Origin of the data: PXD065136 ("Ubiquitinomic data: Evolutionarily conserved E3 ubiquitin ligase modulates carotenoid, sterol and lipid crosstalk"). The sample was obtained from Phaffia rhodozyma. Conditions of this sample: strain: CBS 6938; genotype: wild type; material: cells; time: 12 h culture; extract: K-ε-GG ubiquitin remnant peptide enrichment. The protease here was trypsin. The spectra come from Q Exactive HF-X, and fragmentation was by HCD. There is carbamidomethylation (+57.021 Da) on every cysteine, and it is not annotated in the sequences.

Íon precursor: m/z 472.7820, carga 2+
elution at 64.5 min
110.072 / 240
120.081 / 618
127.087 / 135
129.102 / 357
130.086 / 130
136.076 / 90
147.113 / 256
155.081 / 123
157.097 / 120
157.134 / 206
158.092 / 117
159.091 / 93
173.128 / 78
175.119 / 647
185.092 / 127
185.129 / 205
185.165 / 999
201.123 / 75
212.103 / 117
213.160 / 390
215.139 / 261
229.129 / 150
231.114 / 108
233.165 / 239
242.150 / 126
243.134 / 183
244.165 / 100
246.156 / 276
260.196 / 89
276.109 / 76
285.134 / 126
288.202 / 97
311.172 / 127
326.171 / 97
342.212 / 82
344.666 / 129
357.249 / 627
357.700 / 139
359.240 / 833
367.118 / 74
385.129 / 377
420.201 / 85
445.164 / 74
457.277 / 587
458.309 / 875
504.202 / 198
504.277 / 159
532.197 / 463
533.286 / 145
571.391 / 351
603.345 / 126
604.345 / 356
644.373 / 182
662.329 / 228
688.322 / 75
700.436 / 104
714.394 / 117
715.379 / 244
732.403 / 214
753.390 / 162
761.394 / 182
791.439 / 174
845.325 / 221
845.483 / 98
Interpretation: VLQFPNVK (prob. 0.99)
Mods: none; Formula: C45H73N11O11; Precursor mass error: +0.4 ppm; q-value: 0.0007; Precursor neutral mass: 943.549 Da; Order not fixed by the main ion series: P5-V7
Peak annotations:
  120.081 immonium F
  129.102 y1-H2O
  130.086 y1-NH3
  147.113 y1
  185.165 a2
  213.160 b2
  311.172 int(PNV)
  342.212 y3-H2O
  457.277 y4
  604.345 y5
  715.379 y6-NH3
  732.403 y6
  845.483 y7
Likely co-fragmented peptide: SCHFPSEIVIAR (3+, m/z 472.57): y1 175.119, y2 246.156, y3 359.240, b3 385.129, y4 458.309, b4 532.197, y5 571.391, y6 700.436, b7 845.325